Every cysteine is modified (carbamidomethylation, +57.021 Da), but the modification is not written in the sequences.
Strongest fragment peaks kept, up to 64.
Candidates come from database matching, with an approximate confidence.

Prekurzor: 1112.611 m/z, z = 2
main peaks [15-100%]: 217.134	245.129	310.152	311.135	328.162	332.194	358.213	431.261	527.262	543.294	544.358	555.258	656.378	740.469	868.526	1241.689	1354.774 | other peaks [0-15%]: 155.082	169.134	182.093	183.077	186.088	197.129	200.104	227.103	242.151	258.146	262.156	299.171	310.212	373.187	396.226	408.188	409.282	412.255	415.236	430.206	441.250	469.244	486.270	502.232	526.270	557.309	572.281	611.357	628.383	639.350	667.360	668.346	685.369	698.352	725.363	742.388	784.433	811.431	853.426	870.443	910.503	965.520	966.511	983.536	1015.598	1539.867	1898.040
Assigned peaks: int. PV-28 (169.134), b2-18 (182.093), b2-17 (183.077), int. GQ (186.088), int. PV (197.129), b2 (200.104), int. PF-28 (217.134), int. PE (227.103), int. QL (242.151), int. PF (245.129), y2-17 (258.146), int. LGQ (299.171), b3-18 (310.152), int. PVI (310.212), b3-17 (311.135), b3 (328.162), y3 (332.194), int. PFL (358.213), int. QPF (373.187), int. GQLP (396.226), b4-17 (408.188), int. PVIV (409.282), int. LGQL (412.255), int. PFLG (415.236), y4 (431.261), int. QPFL (486.270), int. PEFGA (502.232), int. PFLGQ (543.294), b5-17 (555.258), b5 (572.281), int. PFLGQL (656.378), b6-18 (667.360), b6-17 (668.346), b6 (685.369), b7-17 (725.363), y7 (740.469), b7 (742.388), b8-17 (853.426), y9 (868.526), b8 (870.443), b9-18 (965.520), b9-17 (966.511), b9 (983.536), y10 (1015.598), y12 (1241.689), y13 (1354.774), y15 (1539.867)
Candidates:
1. QAQPFLGQLPEFGAPVIVGQK (prob. 0.99)
Molecular formula: C104H162N26O28 | Share of listed intensity explained: 85% | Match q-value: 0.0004 | Source protein: Biotin carboxylase (SMACR_09567, A0A8S8ZG96) | Species: Sordaria macrospora | Residues the ladder does not order: Q1-A2, P4-F5, P10-E11, G13-A14, P15-I17, G19-K21

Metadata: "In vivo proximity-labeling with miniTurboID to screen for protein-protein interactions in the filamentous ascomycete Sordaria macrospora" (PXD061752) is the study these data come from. The sample was prepared from Sordaria macrospora. The enzyme used for digestion was trypsin. These spectra were measured on Q Exactive HF. Peaks come from MaxQuant's processed lists, in which most multiply charged fragments are given as 1+.